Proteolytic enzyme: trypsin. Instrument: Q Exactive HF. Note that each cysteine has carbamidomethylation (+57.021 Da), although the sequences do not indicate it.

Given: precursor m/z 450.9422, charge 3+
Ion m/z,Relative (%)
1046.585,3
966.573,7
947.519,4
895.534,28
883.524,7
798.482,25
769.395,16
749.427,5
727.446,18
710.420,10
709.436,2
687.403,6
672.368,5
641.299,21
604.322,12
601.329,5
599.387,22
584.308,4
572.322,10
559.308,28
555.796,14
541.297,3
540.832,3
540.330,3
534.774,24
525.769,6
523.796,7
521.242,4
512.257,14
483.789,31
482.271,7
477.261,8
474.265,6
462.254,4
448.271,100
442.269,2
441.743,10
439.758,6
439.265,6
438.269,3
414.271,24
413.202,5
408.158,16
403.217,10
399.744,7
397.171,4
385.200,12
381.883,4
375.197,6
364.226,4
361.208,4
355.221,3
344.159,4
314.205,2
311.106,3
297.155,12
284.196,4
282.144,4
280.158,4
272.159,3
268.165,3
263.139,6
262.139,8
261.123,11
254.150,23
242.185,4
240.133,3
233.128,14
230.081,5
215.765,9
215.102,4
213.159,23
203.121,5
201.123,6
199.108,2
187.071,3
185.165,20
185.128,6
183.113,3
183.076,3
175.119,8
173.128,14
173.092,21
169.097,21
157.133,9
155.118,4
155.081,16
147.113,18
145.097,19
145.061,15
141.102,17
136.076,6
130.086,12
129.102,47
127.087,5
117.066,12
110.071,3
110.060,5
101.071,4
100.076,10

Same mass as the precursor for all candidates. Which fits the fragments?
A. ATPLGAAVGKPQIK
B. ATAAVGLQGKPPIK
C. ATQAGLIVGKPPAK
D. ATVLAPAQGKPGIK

D, namely ATVLAPAQGKPGIK. In terms of matched b and y ions, the counts are 2 for A, 2 for B, 2 for C and 14 for D.

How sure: 0.99
What each peak is:
- 147.113: y1
- 414.271: y4
- 599.387: y6
- 727.446: y7
- 364.226: y7^2+
- 798.482: y8
- 399.744: y8^2+
- 895.534: y9
- 448.271: y9^2+
- 966.573: y10
- 483.789: y10^2+
- 540.330: y11^2+
- 173.092: b2
- 272.159: b3
- 129.102: y1-H2O
- 130.086: y1-NH3
- 242.185: y2-H2O
- 710.420: y7-NH3
- 439.758: y9-NH3^2+
- 155.081: b2-H2O
- 254.150: b3-H2O
- 438.269: b5-H2O
- 145.097: a2
- 240.133: internal-APA
- 268.165: internal-PGI
- 284.196: internal-VLA
- 297.155: internal-PAQ
- 314.205: internal-TVL
- 482.271: internal-PAQGK
- 101.071: Imm-Q
- 540.832: y11^2+ isotope